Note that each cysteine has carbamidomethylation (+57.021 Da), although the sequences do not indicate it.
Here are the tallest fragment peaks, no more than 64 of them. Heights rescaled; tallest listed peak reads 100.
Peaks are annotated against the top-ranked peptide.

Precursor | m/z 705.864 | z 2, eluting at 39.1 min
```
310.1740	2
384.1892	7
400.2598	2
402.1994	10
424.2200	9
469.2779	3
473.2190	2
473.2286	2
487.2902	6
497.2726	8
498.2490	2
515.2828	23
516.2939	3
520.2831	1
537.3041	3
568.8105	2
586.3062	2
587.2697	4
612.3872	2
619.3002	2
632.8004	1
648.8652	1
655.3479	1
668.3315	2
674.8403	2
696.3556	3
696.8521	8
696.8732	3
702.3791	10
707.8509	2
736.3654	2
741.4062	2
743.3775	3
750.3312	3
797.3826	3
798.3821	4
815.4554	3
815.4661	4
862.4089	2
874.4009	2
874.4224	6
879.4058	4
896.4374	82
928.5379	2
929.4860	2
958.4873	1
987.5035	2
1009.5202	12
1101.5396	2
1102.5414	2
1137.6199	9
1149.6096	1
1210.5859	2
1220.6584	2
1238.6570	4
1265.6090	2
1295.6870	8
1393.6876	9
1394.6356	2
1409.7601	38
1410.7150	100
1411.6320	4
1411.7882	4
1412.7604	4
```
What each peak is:
310.1740 → y2 +YK
424.2200 → y3 +N
537.3041 → y4 +I
896.4374 → y7 +PMM
1009.5202 → y8 +I
1137.6199 → y9 +K
1238.6570 → y10 +T
1295.6870 → y11 +G
402.1994 → b4
515.2828 → b5 +I
743.3775 → b7 +PM
874.4224 → b8 +M
987.5035 → b9 +I
1101.5396 → b10 +N
632.8004 → b11^2 +Y
520.2831 → y4-NH3
879.4058 → y7-NH3
1220.6584 → y10-H2O
384.1892 → b4-H2O
497.2726 → b5-H2O
498.2490 → b5-NH3
487.2902 → a5
696.8521 → prec-H2O^2
1410.7150 → prec
473.2286 → internal-IPMM
587.2697 → internal-PMMIN
750.3312 → internal-PMMINY
1102.5414 → b10 iso1
Call: DGTKIPMMINYK
P(correct): 99%
Other contenders: none found
Elemental formula: C62H103N15O18S2
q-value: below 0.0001
Precursor neutral mass: 1409.713 Da
Residues the ladder does not order: P6-M7

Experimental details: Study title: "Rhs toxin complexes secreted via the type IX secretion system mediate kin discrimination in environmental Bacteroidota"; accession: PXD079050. The analysed material came from Chryseobacterium nematophagum. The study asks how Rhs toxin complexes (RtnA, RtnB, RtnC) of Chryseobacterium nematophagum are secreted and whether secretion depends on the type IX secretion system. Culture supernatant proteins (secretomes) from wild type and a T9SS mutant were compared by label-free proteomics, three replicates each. Recorded for this sample: material: culture supernatant (secreted proteins); time: overnight culture; extract: TCA precipitation. Proteolytic enzyme: trypsin. Measured on timsTOF HT.